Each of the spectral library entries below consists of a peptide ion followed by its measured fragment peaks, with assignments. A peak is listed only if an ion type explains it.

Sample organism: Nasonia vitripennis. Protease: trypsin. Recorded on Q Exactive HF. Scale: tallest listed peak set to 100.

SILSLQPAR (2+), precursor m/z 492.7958
70.066, 21.3 [imm. P]
84.045, 6.2 [imm. Q-NH3]
86.097, 83.5 [imm. L/I]
101.071, 4.9 [imm. Q]
173.128, 100.0 [a2]
175.118, 14.8 [y1]
183.113, 6.2 [b2-H2O]
201.123, 53.2 [b2]
296.196, 5.9 [b3-H2O]
314.206, 4.4 [b3]
326.182, 6.1 [y3-NH3]
343.208, 22.1 [y3]
383.227, 4.9 [b4-H2O]
471.267, 13.2 [y4]
584.351, 14.5 [y5]
671.382, 41.0 [y6]
784.467, 44.8 [y7]
Match probability: 99%

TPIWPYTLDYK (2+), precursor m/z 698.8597
129.102, 63.8 [y1-H2O]
130.086, 20.8 [y1-NH3]
136.076, 77.0 [imm. Y]
147.112, 39.3 [y1]
159.091, 35.7 [imm. W]
171.113, 34.5 [a2]
199.107, 35.9 [b2]
294.183, 21.9 [b3-H2O]
310.175, 32.3 [y2]
312.191, 49.8 [b3]
425.201, 11.7 [y3]
470.274, 12.9 [a4]
498.267, 15.3 [b4]
639.332, 14.9 [y5]
899.448, 100.0 [y7]
1085.526, 35.2 [y8]
Match probability: 99%

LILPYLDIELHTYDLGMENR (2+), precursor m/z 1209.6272
175.118, 7.7 [y1]
183.149, 4.8 [int(LP-CO)]
199.180, 36.3 [a2]
211.144, 7.2 [int(LP)]
227.175, 57.6 [b2]
233.128, 12.3 [int(PY-CO)]
261.123, 16.8 [int(PY)]
289.161, 13.8 [y2]
324.227, 5.0 [int(ILP)]
340.258, 9.2 [b3]
374.206, 20.3 [int(LPY)]
418.204, 5.2 [y3]
487.290, 9.5 [int(ILPY)]
489.233, 43.1 [int(PYLD)]
600.375, 11.2 [b5]
602.316, 20.0 [int(PYLDI)]
606.264, 17.1 [y5]
719.349, 57.4 [y6]
731.359, 16.4 [int(PYLDIE)]
795.882, 7.6 [y13++]
828.490, 8.4 [b7]
834.374, 16.4 [y7]
853.395, 4.8 [y14++]
909.936, 7.9 [y15++]
991.474, 4.3 [y16++]
997.439, 20.2 [y8]
1030.991, 15.2 [y17-H2O++]
1039.994, 100.0 [y17++]
1070.617, 8.6 [b9]
1087.527, 6.8 [y18-H2O++]
1096.537, 32.4 [y18++]
1098.485, 41.5 [y9]
1200.615, 9.4 [prec-H2O++]
1218.525, 4.0 [y10-NH3]
1235.546, 59.1 [y10]
1320.755, 5.9 [b11]
1348.628, 33.6 [y11]
1421.797, 4.5 [b12]
1477.672, 35.7 [y12]
1590.757, 22.4 [y13]
1688.755, 4.0 [y14-NH3]
1699.891, 7.4 [b14]
1705.784, 32.4 [y14]
1818.880, 11.8 [y15]
1981.939, 7.4 [y16]
2078.974, 43.5 [y17]
Match probability: 99%

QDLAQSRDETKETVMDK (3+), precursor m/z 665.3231
147.112, 32.2 [y1]
226.081, 10.6 [b2-H2O]
244.092, 18.9 [b2]
262.138, 15.4 [y2]
340.148, 14.1 [b3-NH3]
357.176, 34.3 [b3]
393.181, 13.4 [y3]
411.185, 4.5 [b4-NH3]
476.240, 4.4 [y8++]
492.245, 19.9 [y4]
593.289, 4.6 [y5]
659.317, 62.0 [prec-H2O+++]
659.647, 100.0 [prec-NH3+++]
719.840, 12.0 [y12++]
722.332, 13.2 [y6]
774.872, 4.4 [y13-H2O++]
775.358, 9.2 [y13-NH3++]
783.869, 12.4 [y13++]
784.375, 14.6 [y13++ isotope]
819.394, 24.3 [y14++]
850.426, 10.9 [y7]
875.933, 21.0 [y15++]
897.410, 8.6 [b8-NH3]
915.911, 10.0 [b16-NH3++]
933.454, 15.3 [y16++]
934.437, 8.0 [y8-NH3]
1026.444, 9.0 [b9-NH3]
1127.486, 4.3 [b10-NH3]
Match probability: 99%

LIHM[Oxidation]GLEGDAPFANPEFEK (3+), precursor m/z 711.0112
147.113, 38.4 [y1]
199.180, 32.7 [a2]
227.177, 15.9 [b2]
364.234, 9.8 [b3]
423.227, 22.5 [y3]
491.737, 28.4 [b9++]
539.761, 65.8 [y9++]
649.318, 83.3 [y5]
681.373, 22.4 [b6]
763.355, 50.0 [y6]
810.424, 18.7 [b7]
834.397, 87.1 [y7]
918.464, 24.6 [b9-CH4SO]
981.463, 83.1 [y8]
982.468, 83.1 [b9]
989.510, 32.7 [b10-CH4SO]
1053.496, 67.4 [b10]
1078.517, 100.0 [y9]
Match probability: 99%